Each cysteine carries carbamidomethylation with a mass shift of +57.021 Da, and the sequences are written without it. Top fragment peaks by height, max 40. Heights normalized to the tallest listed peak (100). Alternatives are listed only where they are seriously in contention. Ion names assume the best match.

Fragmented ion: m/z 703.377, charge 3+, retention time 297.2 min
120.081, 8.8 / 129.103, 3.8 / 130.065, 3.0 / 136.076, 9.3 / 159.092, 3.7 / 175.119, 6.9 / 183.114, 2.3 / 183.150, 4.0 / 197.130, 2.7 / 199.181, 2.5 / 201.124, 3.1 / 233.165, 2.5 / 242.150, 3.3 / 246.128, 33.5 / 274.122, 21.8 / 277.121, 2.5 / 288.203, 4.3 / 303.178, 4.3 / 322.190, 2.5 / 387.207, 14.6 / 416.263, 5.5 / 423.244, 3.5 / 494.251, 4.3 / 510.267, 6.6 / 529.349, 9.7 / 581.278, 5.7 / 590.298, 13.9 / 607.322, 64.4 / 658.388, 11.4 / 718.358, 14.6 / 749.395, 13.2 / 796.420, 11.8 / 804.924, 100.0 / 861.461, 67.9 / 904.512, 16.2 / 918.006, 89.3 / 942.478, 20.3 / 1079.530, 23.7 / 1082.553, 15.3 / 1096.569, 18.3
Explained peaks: no assignments
Ranked matches: unknown
Neutral mass: 2107.109 Da

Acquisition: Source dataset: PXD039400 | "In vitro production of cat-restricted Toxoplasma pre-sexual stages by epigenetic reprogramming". The study covers Homo sapiens and Toxoplasma gondii RH. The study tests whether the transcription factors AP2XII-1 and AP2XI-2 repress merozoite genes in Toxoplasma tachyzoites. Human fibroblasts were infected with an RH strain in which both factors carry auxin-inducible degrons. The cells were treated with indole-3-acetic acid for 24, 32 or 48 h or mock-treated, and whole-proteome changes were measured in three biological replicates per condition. Sample conditions: strain: RH AP2XII-1 mAID / AP2XI-2 mAID; material: infected human foreskin fibroblast cells; genotype: AP2XII-1 and AP2XI-2 conditional double knockdown (auxin-inducible degron); treatment: indole-3-acetic acid (AP2 depletion); time: 48 h; medium: DMEM with 10% fetal bovine serum. Enzyme used for proteolysis: trypsin. Which instrument? Q Exactive HF.